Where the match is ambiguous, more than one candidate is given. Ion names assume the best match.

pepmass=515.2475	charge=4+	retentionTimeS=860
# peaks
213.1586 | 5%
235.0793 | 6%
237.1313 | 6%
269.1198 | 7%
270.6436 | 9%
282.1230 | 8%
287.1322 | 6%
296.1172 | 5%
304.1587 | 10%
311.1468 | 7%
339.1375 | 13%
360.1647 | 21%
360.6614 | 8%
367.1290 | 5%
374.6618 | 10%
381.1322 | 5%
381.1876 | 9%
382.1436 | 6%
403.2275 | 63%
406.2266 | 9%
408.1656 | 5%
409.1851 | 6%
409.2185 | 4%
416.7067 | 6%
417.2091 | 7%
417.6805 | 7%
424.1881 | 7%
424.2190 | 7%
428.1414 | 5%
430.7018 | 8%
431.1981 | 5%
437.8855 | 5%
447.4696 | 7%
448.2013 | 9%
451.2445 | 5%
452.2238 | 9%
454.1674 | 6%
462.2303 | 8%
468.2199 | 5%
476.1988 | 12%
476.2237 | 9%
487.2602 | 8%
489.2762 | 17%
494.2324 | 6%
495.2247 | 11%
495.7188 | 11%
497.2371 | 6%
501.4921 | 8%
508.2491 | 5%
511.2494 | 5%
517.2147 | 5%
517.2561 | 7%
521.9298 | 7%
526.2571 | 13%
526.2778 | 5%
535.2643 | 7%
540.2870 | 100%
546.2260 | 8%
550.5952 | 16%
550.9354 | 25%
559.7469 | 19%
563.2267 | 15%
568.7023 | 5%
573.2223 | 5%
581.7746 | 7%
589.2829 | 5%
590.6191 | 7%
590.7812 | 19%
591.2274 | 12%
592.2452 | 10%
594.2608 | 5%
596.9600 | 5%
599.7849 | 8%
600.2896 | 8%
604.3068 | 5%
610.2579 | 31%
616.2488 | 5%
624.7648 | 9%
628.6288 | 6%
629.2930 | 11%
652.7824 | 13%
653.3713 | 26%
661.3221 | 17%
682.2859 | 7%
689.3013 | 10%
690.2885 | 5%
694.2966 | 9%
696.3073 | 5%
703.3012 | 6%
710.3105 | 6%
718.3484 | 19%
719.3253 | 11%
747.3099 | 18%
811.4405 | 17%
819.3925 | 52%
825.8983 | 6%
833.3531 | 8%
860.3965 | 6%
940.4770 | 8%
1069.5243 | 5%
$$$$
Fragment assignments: {"304.1587": "y2 +ER", "403.2275": "y3 +V", "540.2870": "y4 +H", "270.6436": "y4^2", "653.3713": "y5 +I", "811.4405": "y7 +GT", "406.2266": "y7^2", "940.4770": "y8 +E", "1069.5243": "y9 +E", "535.2643": "y9^2", "599.7849": "y10^2 +E", "437.8855": "y11^3 +L", "550.5952": "y15^3", "476.2237": "y17^4 +DH", "409.1851": "b4", "610.2579": "b7 +SGG", "747.3099": "b8 +H", "860.3965": "b9 +L", "430.7018": "b9^2", "495.2247": "b10^2 +E", "559.7469": "b11^2 +E", "652.7824": "b13^2 +EG", "703.3012": "b14^2 +T", "628.6288": "b18^3", "287.1322": "y2-17", "462.2303": "y8-17^2", "526.2571": "y9-18^2", "590.7812": "y10-18^2", "592.2452": "b7-18", "694.2966": "b14-18^2", "381.1876": "a4", "339.1375": "int HSGG", "409.2185": "int GTIH", "600.2896": "y10^2 M+1"}
Ranking:
#1 GVDHSGGHLEEEGTIHVER (0.99)
PTMs: none
Calculated mass: 2056.9562 Da
Mass error: +2.3 ppm
Backbone bonds with an ion: 14 of 18
Protein's organism: Cicer arietinum
Neutral mass: 2056.961 Da

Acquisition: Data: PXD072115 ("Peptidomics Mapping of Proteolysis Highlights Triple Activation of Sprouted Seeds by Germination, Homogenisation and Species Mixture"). Spectrometer: timsTOF Pro.